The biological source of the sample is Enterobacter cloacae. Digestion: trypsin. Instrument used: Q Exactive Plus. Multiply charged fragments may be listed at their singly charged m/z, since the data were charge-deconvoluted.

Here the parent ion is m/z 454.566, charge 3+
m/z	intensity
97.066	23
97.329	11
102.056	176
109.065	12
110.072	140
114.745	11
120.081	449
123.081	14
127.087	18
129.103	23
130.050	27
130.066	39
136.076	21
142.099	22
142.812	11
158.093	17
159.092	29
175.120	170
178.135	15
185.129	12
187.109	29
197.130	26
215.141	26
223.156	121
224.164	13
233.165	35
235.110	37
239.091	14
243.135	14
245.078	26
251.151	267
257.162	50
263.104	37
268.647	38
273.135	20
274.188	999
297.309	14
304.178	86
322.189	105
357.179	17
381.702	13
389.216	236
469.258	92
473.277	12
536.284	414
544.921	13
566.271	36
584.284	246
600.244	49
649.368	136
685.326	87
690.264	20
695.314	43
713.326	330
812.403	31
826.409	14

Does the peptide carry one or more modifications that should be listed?
Nope.

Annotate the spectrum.
y_1 175.120
y_2 274.188
y_3 389.216
y_4 536.284
y_4++ 268.647
y_5 649.368
b_2 251.151
b_3 322.189
b_4 469.258
b_5 584.284
b_6 713.326
b_7 826.409
y_1-NH3 158.093
y_2-NH3 257.162
b_3-H2O 304.178
b_5-H2O 566.271
b_6-H2O 695.314
a_2 223.156
LA internal 185.129
EL-CO internal 215.141
FD-CO internal 235.110
EL internal 243.135
DE internal 245.078
FD internal 263.104
imm(E) 102.056
imm(H) 110.072
imm(F) 120.081

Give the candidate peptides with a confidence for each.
{"HLAFDELFDVR": 0.99}

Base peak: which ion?
Peak m/z 274.188 -> y_2: the last 2 residues (VR), charge 1+.

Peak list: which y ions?
y1, y2, y3, y4 and y5.